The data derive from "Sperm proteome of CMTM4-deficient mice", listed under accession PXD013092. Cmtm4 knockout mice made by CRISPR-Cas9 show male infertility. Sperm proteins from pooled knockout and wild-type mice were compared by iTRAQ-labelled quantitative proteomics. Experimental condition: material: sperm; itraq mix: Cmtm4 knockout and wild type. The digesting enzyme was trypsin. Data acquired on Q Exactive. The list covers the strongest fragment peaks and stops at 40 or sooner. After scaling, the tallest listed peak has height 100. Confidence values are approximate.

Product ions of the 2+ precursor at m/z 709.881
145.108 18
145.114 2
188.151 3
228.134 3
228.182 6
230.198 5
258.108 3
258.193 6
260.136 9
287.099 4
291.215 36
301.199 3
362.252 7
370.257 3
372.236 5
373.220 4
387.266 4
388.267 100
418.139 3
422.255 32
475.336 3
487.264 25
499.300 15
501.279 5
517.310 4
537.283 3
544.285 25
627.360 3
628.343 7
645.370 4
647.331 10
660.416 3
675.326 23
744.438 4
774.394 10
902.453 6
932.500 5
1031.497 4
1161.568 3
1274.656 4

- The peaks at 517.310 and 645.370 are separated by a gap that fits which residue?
  gap=128.060; residue=glutamine (Q); residue mass=128.059

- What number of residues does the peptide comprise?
  Residue count: 10.

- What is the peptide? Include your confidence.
  [iTRAQ4plex]-LNDGMVQEPK[iTRAQ4plex] (99%)

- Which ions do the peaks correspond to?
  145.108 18 tag ion
145.114 2 ?
188.151 3 ?
228.134 3 int VQ
228.182 6 ?
230.198 5 a1
258.108 3 int QE
258.193 6 b1
260.136 9 ?
287.099 4 int NDG
291.215 36 y1
301.199 3 ?
362.252 7 ?
370.257 3 y2-H2O
372.236 5 b2
373.220 4 ?
387.266 4 ?
388.267 100 y2
418.139 3 int NDGM
422.255 32 ?
475.336 3 ?
487.264 25 b3
499.300 15 y3-H2O
501.279 5 ?
517.310 4 y3
537.283 3 ?
544.285 25 b4
627.360 3 y4-H2O
628.343 7 y4-NH3
645.370 4 y4
647.331 10 a5
660.416 3 ?
675.326 23 b5
744.438 4 y5
774.394 10 b6
902.453 6 b7
932.500 5 y7
1031.497 4 b8
1161.568 3 y9
1274.656 4 ?

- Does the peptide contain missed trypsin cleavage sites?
  No missed sites.

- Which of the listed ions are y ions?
  y1, y2, y3, y4, y5, y7 and y9.

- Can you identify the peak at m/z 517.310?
  Assignment for m/z 517.310: y3, i.e. the last 3 residues (EPK), charge 1+.

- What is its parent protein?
  Disintegrin and metalloproteinase domain-containing protein 28 (Adam28, Q9JLN6), residues 196 to 205.